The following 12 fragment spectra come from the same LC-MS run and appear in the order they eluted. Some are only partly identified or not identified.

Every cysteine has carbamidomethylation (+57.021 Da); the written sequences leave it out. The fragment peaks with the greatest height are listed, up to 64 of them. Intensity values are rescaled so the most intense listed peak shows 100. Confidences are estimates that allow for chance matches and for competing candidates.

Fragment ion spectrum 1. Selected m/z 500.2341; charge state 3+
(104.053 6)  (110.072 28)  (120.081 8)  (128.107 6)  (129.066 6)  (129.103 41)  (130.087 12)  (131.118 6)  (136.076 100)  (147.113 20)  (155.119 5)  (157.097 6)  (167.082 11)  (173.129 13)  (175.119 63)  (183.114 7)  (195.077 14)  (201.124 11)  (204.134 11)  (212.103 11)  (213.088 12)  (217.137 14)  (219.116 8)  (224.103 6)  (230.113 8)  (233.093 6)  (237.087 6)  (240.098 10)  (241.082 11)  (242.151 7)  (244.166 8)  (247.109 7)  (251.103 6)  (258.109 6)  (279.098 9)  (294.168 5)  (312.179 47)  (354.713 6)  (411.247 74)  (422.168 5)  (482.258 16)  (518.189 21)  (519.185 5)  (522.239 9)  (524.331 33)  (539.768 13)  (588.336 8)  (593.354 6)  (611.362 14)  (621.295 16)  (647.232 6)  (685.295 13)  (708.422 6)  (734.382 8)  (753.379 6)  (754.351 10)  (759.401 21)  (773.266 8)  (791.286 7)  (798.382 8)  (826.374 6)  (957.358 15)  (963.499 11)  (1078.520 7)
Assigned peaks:
* 175.119 = y1+
* 312.179 = y2+
* 411.247 = y3+
* 524.331 = y4+
* 611.362 = y5+
* 708.422 = y6+
* 354.713 = y6++
* 963.499 = y9+
* 482.258 = y9++
* 1078.520 = y10+
* 539.768 = y10++
* 621.295 = y11++
* 258.109 = b2+
* 791.286 = b7+
* 294.168 = y2-H2O+
* 593.354 = y5-H2O+
* 240.098 = b2-H2O+
* 241.082 = b2-NH3+
* 518.189 = b4-H2O+
* 647.232 = b5-H2O+
* 957.358 = b9-H2O+
* 230.113 = a2+
* 173.129 = internal SI-CO
* 183.114 = internal SI-H2O
* 201.124 = internal SI
* 224.103 = internal S(-h2o)GP
* 251.103 = internal YD-CO
* 279.098 = internal YD
* 110.072 = immonium H
* 136.076 = immonium Y
Sequence: QEYDES(-h2o)GPSIVHR
Confidence in the match: weak, 50%
Alternative assignments: QEYDE(-h2o)SGPSIVHR - weak, 40%
The fragments leave the site open.

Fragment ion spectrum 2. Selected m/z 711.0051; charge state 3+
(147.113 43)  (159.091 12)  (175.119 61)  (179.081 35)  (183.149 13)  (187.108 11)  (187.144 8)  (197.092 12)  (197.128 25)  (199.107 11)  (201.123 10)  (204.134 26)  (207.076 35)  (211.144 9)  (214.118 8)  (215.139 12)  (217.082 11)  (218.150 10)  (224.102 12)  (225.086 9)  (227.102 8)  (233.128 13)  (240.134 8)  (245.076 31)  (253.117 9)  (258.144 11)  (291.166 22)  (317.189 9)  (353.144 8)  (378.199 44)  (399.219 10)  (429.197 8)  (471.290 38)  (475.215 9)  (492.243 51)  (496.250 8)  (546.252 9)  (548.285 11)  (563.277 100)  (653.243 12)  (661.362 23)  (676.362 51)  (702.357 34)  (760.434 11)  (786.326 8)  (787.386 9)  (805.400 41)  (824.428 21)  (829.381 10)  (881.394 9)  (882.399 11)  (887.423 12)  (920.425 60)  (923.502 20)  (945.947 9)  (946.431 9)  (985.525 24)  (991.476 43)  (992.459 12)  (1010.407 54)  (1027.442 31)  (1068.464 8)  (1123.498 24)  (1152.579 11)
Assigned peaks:
* 147.113 = y1+
* 204.134 = y2+
* 291.166 = y3+
* 378.199 = y4+
* 492.243 = y5+
* 563.277 = y6+
* 676.362 = y7+
* 805.400 = y8+
* 920.425 = y9+
* 991.476 = y10+
* 1027.442 = b8+
* 187.108 = y2-NH3+
* 475.215 = y5-NH3+
* 546.252 = y6-NH3+
* 787.386 = y8-H2O+
* 224.102 = b2-H2O+
* 225.086 = b2-NH3+
* 353.144 = b3-NH3+
* 1010.407 = b8-NH3+
* 1123.498 = b9-NH3+
* 214.118 = a2+
* 217.082 = internal DE-CO
* 245.076 = internal DE
* 429.197 = internal DELA
Sequence: (ac)-QAQQERDELADEIANSSGK
Confidence in the match: very weak, 25%

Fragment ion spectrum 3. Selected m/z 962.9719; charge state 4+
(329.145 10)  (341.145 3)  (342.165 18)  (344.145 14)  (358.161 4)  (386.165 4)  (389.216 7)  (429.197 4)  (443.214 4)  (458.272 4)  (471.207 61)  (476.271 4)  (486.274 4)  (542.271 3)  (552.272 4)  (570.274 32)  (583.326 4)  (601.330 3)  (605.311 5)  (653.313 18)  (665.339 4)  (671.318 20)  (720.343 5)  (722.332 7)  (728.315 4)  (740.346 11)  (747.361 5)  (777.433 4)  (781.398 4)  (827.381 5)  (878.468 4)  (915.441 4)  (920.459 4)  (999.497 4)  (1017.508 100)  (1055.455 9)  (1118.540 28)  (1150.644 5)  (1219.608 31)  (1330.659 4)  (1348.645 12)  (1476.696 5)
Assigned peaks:
* 476.271 = y4+
* 605.311 = y5+
* 720.343 = y6+
* 920.459 = y8+
* 1017.508 = y9+
* 1118.540 = y10+
* 1219.608 = y11+
* 1348.645 = y12+
* 1476.696 = y13+
* 342.165 = b3+
* 471.207 = b4+
* 570.274 = b5+
* 671.318 = b6+
* 999.497 = y9-H2O+
* 1330.659 = y12-H2O+
* 552.272 = b5-H2O+
* 653.313 = b6-H2O+
* 740.346 = b7-H2O+
* 827.381 = b8-H2O+
* 443.214 = a4+
* 329.145 = internal QEA
* 344.145 = internal DEV
* 358.161 = internal LDE
* 389.216 = internal PPPP
* 429.197 = internal ETTP
* 486.274 = internal PPPPP
* 583.326 = internal PPPPPP
Sequence: (ac)-ALDEVTSSQPPPPPPPPPPTQEAQETTPSLDEELSK
Confidence in the match: weak, 40%

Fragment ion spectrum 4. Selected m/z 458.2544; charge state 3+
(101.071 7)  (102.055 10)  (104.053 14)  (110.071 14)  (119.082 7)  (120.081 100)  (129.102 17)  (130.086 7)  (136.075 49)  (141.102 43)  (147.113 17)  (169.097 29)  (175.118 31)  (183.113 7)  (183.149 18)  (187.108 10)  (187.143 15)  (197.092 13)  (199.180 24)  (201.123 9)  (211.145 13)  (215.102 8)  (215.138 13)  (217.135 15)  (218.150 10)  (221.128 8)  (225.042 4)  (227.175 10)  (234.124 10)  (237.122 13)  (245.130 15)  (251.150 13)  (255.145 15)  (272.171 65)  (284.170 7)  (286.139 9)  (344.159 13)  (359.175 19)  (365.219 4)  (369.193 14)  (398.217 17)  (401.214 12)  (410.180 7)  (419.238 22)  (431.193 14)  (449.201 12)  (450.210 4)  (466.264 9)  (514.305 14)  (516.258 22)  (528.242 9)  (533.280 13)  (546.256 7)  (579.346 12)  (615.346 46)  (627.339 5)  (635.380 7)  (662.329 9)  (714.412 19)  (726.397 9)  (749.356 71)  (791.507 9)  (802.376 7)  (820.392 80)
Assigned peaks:
* 175.118 = y1+
* 272.171 = y2+
* 401.214 = y3+
* 615.346 = y5+
* 714.412 = y6+
* 215.102 = b2+
* 449.201 = b4+
* 546.256 = b5+
* 255.145 = y2-NH3+
* 197.092 = b2-H2O+
* 344.159 = b3-H2O+
* 431.193 = b4-H2O+
* 528.242 = b5-H2O+
* 187.108 = a2+
* 102.055 = immonium E
* 120.081 = immonium F
Sequence: (ac)-ATFSPIVTLEPR
Confidence in the match: strong, 90%

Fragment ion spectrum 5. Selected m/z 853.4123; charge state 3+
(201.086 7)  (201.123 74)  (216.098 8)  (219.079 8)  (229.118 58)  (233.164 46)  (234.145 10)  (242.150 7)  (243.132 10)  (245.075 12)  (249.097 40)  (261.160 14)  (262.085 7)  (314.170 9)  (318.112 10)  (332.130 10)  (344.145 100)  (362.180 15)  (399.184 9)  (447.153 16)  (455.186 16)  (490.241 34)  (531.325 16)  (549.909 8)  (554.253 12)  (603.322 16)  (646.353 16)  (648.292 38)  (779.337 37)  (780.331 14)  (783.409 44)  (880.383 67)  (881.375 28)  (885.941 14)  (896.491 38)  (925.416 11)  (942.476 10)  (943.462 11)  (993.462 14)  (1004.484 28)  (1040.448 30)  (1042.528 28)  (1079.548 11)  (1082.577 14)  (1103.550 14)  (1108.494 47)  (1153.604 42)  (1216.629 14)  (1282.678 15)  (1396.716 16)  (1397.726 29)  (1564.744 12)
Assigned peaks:
* 531.325 = y4+
* 646.353 = y5+
* 783.409 = y6+
* 896.491 = y7+
* 1282.678 = y11+
* 1396.716 = y12+
* 885.941 = y15++
* 942.476 = y16++
* 1042.528 = y18++
* 229.118 = b2+
* 344.145 = b3+
* 201.123 = a2+
* 314.170 = internal AEL
* 318.112 = internal DMA
* 332.130 = internal MAE
* 447.153 = internal EDMA
Sequence: VEDMAELTCLNEASVLHN(deam)LKDR
Confidence in the match: very strong, 98%

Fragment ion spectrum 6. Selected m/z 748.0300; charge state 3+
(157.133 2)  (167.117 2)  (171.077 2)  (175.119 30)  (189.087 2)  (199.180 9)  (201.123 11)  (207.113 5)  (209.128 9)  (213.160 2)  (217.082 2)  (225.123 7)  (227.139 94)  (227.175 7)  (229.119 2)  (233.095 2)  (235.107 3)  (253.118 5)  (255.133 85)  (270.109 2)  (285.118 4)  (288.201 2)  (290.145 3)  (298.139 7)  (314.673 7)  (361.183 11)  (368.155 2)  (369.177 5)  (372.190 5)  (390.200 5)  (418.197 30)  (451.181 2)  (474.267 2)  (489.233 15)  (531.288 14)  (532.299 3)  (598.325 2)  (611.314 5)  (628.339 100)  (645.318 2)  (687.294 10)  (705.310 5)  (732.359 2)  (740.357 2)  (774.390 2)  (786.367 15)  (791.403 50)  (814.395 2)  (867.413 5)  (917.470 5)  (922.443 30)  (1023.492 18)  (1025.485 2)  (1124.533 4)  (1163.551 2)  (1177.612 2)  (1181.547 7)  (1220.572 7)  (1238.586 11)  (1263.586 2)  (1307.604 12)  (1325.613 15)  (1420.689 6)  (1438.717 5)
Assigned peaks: no assignments
Sequence: unknown

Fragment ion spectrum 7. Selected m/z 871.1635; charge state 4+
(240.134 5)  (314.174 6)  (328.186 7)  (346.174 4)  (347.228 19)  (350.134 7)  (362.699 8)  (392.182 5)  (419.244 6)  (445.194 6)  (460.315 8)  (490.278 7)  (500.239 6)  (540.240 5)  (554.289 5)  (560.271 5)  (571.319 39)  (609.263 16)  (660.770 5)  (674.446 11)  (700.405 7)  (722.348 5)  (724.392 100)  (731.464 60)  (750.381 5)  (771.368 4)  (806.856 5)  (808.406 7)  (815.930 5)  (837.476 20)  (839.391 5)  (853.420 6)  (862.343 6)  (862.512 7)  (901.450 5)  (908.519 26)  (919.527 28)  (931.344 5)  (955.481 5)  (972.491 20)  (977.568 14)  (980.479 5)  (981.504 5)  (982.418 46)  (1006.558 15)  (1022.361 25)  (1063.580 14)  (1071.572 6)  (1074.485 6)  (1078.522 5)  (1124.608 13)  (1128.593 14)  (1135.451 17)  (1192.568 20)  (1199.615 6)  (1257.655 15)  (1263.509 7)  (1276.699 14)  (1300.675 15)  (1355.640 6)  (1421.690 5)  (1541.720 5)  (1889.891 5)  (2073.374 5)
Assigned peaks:
* 347.228 = y3+
* 460.315 = y4+
* 674.446 = y6+
* 731.464 = y7+
* 862.512 = y8+
* 919.527 = y9+
* 1006.558 = y10+
* 1063.580 = y11+
* 500.239 = b4+
* 1022.361 = b8+
* 1135.451 = b9+
* 1263.509 = b10+
* 660.770 = b11++
Sequence: (ac)-KEAESCDCLQGFQLTHSLGGGTGSGMGTLLISK
Confidence in the match: very weak, 30%

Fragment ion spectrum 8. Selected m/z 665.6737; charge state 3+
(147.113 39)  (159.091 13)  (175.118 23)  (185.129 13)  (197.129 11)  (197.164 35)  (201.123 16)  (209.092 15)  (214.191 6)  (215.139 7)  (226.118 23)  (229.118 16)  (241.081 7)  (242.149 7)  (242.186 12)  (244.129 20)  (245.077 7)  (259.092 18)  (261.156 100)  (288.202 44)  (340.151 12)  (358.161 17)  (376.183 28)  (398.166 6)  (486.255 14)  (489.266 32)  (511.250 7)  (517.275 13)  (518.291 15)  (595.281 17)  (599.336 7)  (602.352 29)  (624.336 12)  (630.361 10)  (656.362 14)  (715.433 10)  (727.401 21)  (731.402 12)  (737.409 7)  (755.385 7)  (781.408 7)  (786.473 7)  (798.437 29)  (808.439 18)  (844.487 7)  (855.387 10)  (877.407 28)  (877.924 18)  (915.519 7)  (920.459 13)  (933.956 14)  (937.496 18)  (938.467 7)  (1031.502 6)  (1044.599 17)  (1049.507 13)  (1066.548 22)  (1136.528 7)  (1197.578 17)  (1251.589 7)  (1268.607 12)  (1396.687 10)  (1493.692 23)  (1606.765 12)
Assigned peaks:
* 147.113 = y1+
* 261.156 = y2+
* 376.183 = y3+
* 489.266 = y4+
* 602.352 = y5+
* 715.433 = y6+
* 786.473 = y7+
* 937.496 = y8+
* 1066.548 = y9+
* 1197.578 = y10+
* 1268.607 = y11+
* 1396.687 = y13+
* 755.385 = y14++
* 877.407 = y16++
* 933.956 = y17++
* 242.186 = b2+
* 486.255 = b4+
* 599.336 = b5+
* 656.362 = b6+
* 727.401 = b7+
* 798.437 = b8+
* 244.129 = y2-NH3+
* 920.459 = y8-NH3+
* 1049.507 = y9-NH3+
* 1251.589 = y11-NH3+
* 1606.765 = y15-H2O+
* 781.408 = b8-NH3+
* 214.191 = a2+
* 185.129 = internal AL
* 201.123 = internal DL-CO
* 229.118 = internal DL
* 242.149 = internal LGA
* 245.077 = internal ED
* 340.151 = internal IED-H2O
* 358.161 = internal IED
Sequence: KIEDLGAAMEEALILDNK and a sodium ion in place of a proton (+21.982 Da), position not fixed by the fragments
Confidence in the match: strong, 90%

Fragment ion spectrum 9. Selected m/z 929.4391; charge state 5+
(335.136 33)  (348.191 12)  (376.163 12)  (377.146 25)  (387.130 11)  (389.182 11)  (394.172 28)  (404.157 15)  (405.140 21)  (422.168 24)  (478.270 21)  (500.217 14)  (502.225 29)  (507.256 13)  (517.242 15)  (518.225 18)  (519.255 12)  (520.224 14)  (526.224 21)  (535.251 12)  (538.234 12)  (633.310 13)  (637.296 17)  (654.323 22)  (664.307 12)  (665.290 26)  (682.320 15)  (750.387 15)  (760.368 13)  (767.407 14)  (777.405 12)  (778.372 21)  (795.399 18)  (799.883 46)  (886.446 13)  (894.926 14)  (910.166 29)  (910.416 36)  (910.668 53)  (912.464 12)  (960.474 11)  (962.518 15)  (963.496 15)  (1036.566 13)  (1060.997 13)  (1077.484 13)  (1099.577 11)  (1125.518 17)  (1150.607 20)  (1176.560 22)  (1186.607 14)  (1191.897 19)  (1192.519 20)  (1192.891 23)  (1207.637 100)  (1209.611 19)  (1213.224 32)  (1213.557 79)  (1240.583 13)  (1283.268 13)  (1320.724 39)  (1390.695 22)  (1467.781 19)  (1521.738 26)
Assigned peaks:
* 478.270 = y4+
* 962.518 = y8+
* 1099.577 = y9+
* 1186.607 = y10+
* 1390.695 = y12+
* 1521.738 = y13+
* 886.446 = y15++
* 1125.518 = y19++
* 1240.583 = y21++
* 1213.224 = y31+++
* 1283.268 = y33+++
* 348.191 = b3+
* 519.255 = b5+
* 682.320 = b6+
* 795.399 = b7+
* 502.225 = b5-NH3+
* 664.307 = b6-H2O+
* 665.290 = b6-NH3+
* 777.405 = b7-H2O+
* 778.372 = b7-NH3+
* 654.323 = a6+
* 767.407 = a7+
* 335.136 = internal NGY
* 377.146 = internal DNF
* 422.168 = internal SNGY
* 526.224 = internal PGQQD
* 1213.557 = y31+++ iso1
Sequence: FLSNGYIPIPGQQDKDNFQETMEAM(ox)HIMGFSHEEILSMLK picked at isotope +1
Confidence in the match: very weak, 25%
Alternative assignments: FLSNGYIPIPGQQDKDNFQETM(ox)EAMHIMGFSHEEILSMLK picked at isotope +1 - very weak, 25%; FLSNGYIPIPGQQDKDN(deam)FQETMEAM(ox)HIMGFSHEEILSMLK - very weak, 20%; FLSNGYIPIP(ox)GQQDKDNFQETMEAMHIMGFSHEEILSMLK picked at isotope +1 - very weak, 5%

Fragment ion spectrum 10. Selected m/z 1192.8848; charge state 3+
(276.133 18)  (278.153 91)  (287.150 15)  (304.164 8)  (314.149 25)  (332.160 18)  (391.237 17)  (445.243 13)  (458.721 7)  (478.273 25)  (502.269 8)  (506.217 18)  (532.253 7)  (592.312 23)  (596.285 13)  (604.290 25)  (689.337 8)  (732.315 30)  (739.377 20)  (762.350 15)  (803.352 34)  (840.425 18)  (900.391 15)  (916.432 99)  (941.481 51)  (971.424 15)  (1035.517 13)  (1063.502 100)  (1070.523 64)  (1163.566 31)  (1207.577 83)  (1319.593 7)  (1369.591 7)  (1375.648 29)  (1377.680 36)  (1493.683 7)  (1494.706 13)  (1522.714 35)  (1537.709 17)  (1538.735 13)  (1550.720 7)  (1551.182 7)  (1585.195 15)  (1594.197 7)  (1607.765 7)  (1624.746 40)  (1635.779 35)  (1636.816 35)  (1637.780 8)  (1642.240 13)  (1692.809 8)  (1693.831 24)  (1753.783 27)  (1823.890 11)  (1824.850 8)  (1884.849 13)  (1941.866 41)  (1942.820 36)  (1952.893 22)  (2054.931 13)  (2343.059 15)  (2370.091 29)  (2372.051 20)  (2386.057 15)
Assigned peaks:
* 278.153 = y2+
* 391.237 = y3+
* 478.273 = y4+
* 592.312 = y5+
* 739.377 = y6+
* 840.425 = y7+
* 941.481 = y8+
* 1070.523 = y9+
* 1207.577 = y10+
* 604.290 = y10++
* 1377.680 = y12+
* 689.337 = y12++
* 1537.709 = y13+
* 1624.746 = y14+
* 1753.783 = y15+
* 1884.849 = y16+
* 1941.866 = y17+
* 971.424 = y17++
* 2054.931 = y18+
* 2386.057 = y21+
* 506.217 = b3+
* 732.315 = b5+
* 803.352 = b6+
* 916.432 = b7+
* 458.721 = b7++
* 1063.502 = b8+
* 532.253 = b8++
* 596.285 = b9++
* 1375.648 = b11+
* 1522.714 = b12+
* 1635.779 = b13+
* 1692.809 = b14+
* 1823.890 = b15+
* 1952.893 = b16+
* 2370.091 = b20+
* 1585.195 = b27-NH3++
* 276.133 = internal FQ
* 314.149 = internal PSF-H2O
* 332.160 = internal PSF
* 445.243 = internal PSFL
* 502.269 = internal PSFLG
Sequence: (ac)-FRCPEALFQPSFLGMESCGIHETTFNSIMK
Confidence in the match: moderate, 80%

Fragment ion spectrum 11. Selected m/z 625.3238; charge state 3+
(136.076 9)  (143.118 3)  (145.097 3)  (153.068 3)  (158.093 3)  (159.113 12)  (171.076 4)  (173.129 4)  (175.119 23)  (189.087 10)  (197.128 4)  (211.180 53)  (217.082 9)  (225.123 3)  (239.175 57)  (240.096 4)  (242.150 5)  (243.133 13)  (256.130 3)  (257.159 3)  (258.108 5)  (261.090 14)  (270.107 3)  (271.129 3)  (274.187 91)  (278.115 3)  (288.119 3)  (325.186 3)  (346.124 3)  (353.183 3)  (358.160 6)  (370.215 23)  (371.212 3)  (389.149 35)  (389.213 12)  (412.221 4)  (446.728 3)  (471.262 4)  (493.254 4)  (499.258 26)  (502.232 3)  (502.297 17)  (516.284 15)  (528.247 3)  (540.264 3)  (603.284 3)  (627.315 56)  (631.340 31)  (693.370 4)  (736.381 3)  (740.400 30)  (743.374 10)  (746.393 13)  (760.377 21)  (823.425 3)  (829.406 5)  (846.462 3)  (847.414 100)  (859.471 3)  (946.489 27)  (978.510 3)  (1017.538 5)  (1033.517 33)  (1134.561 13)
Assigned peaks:
* 175.119 = y1+
* 274.187 = y2+
* 389.213 = y3+
* 502.297 = y4+
* 631.340 = y5+
* 760.377 = y6+
* 847.414 = y7+
* 946.489 = y8+
* 1033.517 = y9+
* 1134.561 = y10+
* 239.175 = b2+
* 370.215 = b3+
* 499.258 = b4+
* 627.315 = b5+
* 740.400 = b6+
* 158.093 = y1-NH3+
* 257.159 = y2-NH3+
* 829.406 = y7-H2O+
* 211.180 = a2+
* 471.262 = a4+
* 171.076 = internal TS-H2O
* 189.087 = internal TS
* 217.082 = internal SE
* 225.123 = internal EL-H2O
* 240.096 = internal EQ-H2O
* 242.150 = internal QL
* 243.133 = internal EL
* 258.108 = internal EQ
* 261.090 = internal ME
* 346.124 = internal SEE
* 358.160 = internal ELD
* 389.149 = internal MEQ
* 502.232 = internal LMEQ
Sequence: (+26)-VLMEQLTSVSEELDVR
Confidence in the match: strong, 90%

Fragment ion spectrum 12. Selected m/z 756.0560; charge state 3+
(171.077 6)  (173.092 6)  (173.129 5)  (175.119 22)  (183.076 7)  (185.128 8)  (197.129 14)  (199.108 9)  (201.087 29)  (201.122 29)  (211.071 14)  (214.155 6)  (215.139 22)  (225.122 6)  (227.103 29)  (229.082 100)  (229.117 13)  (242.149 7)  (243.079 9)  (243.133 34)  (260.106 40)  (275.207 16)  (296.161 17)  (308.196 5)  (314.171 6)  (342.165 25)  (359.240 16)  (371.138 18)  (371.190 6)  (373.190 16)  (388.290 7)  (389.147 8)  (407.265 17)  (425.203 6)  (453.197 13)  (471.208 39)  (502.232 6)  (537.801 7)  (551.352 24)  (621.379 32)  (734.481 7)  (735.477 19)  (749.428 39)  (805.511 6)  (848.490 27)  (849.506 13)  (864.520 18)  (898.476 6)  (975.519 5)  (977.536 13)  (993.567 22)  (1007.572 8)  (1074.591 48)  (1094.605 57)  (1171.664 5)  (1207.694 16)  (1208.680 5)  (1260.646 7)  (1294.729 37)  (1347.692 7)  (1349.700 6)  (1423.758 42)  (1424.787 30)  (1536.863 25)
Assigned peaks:
* 275.207 = y2+
* 388.290 = y3+
* 551.352 = y4+
* 735.477 = y6+
* 864.520 = y7+
* 993.567 = y8+
* 1094.605 = y9+
* 1207.694 = y10+
* 1294.729 = y11+
* 1423.758 = y12+
* 1536.863 = y13+
* 898.476 = y15++
* 229.082 = b2+
* 342.165 = b3+
* 471.208 = b4+
* 211.071 = b2-H2O+
* 453.197 = b4-H2O+
* 201.087 = a2+
* 314.171 = a3+
* 173.129 = internal SL-CO
* 185.128 = internal LA
* 197.129 = internal LT-H2O
* 201.122 = internal SL
* 214.155 = internal QI-CO
* 215.139 = internal LT
* 225.122 = internal LE-H2O
* 229.117 = internal DL
* 242.149 = internal QI
* 243.133 = internal LE
* 260.106 = internal MQ
* 371.138 = internal EMQ-H2O
* 371.190 = internal QIE
* 373.190 = internal MQI
* 389.147 = internal EMQ
* 502.232 = internal LEMQ
Sequence: (ac)-ADLEMQIESLTEELAYLKK
Confidence in the match: strong, 85%

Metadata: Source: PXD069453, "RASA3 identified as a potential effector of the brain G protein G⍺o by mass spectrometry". The specimen is from Mus musculus. Experimental condition: material: whole brain lysate immunoprecipitate; treatment: anti-Gαo IP, GDP; dose: 100 µM nucleotide; extract: gel plug in-gel tryptic digest. Digestion enzyme: trypsin. Acquisition instrument: Q Exactive Plus.